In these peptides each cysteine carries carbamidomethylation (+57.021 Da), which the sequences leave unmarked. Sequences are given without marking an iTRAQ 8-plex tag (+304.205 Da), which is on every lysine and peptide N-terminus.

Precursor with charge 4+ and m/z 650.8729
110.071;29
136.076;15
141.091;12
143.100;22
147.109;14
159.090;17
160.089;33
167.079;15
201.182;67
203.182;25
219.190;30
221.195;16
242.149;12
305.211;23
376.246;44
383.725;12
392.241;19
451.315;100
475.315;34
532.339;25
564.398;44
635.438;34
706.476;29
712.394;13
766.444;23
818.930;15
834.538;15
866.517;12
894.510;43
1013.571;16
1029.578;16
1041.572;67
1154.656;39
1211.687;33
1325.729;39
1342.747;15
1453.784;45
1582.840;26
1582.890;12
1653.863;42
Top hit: AVGPHQFLGNQEAIQAAIK
P(correct): 99%
Molecular formula: C103[13C]14H190N32[15N]2O32; Mass error: -2.7 ppm; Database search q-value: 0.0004; Protein: Bisphosphoglycerate mutase (Bpgm, P15327); Location: 228-246; Species: Mus musculus; Order taken from the database: P4-H5
Fragment ions:
m/z 110.071: immonium H
m/z 242.149: internal-IQ
m/z 305.211: intact tag
m/z 376.246: b1
m/z 383.725: b5^2+
m/z 451.315: y1
m/z 475.315: b2
m/z 532.339: b3
m/z 564.398: y2
m/z 635.438: y3
m/z 706.476: y4
m/z 766.444: b5
m/z 818.930: b13-17^2+
m/z 834.538: y5
m/z 866.517: a6
m/z 894.510: b6
m/z 1041.572: b7
m/z 1154.656: b8
m/z 1211.687: b9
m/z 1325.729: b10
m/z 1453.784: b11
m/z 1582.840: b12
m/z 1653.863: b13

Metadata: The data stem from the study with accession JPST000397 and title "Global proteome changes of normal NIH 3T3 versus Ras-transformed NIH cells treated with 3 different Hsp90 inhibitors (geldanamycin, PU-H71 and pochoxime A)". organism=Mus musculus. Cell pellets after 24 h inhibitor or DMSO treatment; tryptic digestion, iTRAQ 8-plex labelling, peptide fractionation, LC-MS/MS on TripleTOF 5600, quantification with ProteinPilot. Digestion: trypsin. Spectrometer: TripleTOF 5600.